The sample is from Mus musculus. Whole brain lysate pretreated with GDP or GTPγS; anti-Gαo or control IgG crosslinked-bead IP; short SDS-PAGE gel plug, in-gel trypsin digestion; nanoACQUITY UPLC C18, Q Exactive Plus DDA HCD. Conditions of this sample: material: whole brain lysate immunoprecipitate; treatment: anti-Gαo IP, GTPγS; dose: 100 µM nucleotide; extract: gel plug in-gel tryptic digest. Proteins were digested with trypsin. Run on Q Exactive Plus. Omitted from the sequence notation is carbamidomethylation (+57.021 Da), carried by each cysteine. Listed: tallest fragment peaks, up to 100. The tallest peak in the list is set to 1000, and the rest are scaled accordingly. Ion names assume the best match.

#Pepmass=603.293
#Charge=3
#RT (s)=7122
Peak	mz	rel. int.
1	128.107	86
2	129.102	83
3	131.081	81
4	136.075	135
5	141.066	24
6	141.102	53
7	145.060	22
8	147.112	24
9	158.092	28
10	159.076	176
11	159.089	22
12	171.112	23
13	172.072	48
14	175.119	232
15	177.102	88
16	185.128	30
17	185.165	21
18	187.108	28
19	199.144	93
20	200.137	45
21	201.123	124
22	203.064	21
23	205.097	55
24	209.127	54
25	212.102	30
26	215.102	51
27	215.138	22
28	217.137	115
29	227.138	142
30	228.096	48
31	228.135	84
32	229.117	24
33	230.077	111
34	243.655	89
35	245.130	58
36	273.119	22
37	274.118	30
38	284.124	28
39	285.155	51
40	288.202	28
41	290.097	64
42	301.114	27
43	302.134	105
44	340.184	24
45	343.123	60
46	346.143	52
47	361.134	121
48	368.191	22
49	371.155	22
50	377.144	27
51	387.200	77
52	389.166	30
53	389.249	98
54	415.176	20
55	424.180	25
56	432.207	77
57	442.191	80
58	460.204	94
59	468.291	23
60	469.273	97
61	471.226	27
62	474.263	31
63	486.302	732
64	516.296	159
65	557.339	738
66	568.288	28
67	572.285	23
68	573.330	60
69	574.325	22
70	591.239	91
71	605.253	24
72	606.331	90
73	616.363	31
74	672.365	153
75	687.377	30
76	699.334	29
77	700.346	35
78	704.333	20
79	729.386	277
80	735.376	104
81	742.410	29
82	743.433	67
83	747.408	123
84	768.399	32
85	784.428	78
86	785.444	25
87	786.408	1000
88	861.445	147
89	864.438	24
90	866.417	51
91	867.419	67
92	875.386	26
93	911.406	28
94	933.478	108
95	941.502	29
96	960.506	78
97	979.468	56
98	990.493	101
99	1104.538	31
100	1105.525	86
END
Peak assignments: {"y1 +R": 175.119, "y2 +L": 288.202, "y3 +T": 389.249, "y4 +P": 486.302, "y4^2+": 243.655, "y5 +A": 557.339, "y6 +D": 672.365, "y7 +G": 729.386, "y8 +G": 786.408, "y9 +F": 933.478, "y10 +G": 990.493, "y11 +N": 1104.538, "b2 +AS": 159.076, "b4 +SD": 361.134, "b5 +V": 460.204, "b6 +M": 591.239, "b9 +LNG": 875.386, "y1-NH3": 158.092, "y4-H2O": 468.291, "y4-NH3": 469.273, "y8-H2O": 768.399, "b2-H2O": 141.066, "b3-H2O": 228.096, "b4-H2O": 343.123, "b5-H2O": 442.191, "a2": 131.081, "a5": 432.207, "int(NG)": 172.072, "int(GF-CO)": 177.102, "int(DV-CO)": 187.108, "int(LN-CO)": 200.137, "int(SD)": 203.064, "int(GF)": 205.097, "int(DV)": 215.102, "int(TL)": 215.138, "int(ML-CO)": 217.137, "int(LN)": 228.135, "int(GGD)": 230.077, "int(ML)": 245.130, "int(DAP)": 284.124, "int(LNG)": 285.155, "int(SSD)": 290.097, "int(GGDA)": 301.114, "int(SDV)": 302.134, "int(DVM)": 346.143, "int(FGGD)": 377.144, "int(SSDV)": 389.166}
Best match: ASSDVMLNGFGGDAPTLR (99%)
Mods: none
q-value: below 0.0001
Species: Mus musculus
Observed mass: 1806.857 Da